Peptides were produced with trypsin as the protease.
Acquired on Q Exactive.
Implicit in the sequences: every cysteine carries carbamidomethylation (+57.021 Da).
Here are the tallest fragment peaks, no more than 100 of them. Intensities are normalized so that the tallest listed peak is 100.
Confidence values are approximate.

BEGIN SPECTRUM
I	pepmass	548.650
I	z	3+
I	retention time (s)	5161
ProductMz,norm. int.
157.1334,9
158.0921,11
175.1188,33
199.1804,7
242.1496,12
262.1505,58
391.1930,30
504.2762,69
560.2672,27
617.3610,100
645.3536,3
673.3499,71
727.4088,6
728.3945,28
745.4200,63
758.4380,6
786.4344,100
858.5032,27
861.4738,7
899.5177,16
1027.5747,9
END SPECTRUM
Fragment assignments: 175.1188 -> y1 | 262.1505 -> y2 | 391.1930 -> y3 | 504.2762 -> y4 | 617.3610 -> y5 | 745.4200 -> y6 | 858.5032 -> y7 | 560.2672 -> b6 | 673.3499 -> b7 | 786.4344 -> b8 | 899.5177 -> b9 | 1027.5747 -> b10 | 158.0921 -> y1-NH3 | 727.4088 -> y6-H2O | 728.3945 -> y6-NH3 | 645.3536 -> a7 | 758.4380 -> a8 | 242.1496 -> int. LQ
Matches:
* KGSTGELLLQLLESR: 99%
Share of listed intensity explained: 97%
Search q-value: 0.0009
Neutral mass: 1642.928 Da
Order not shown by the fragments: K1-E6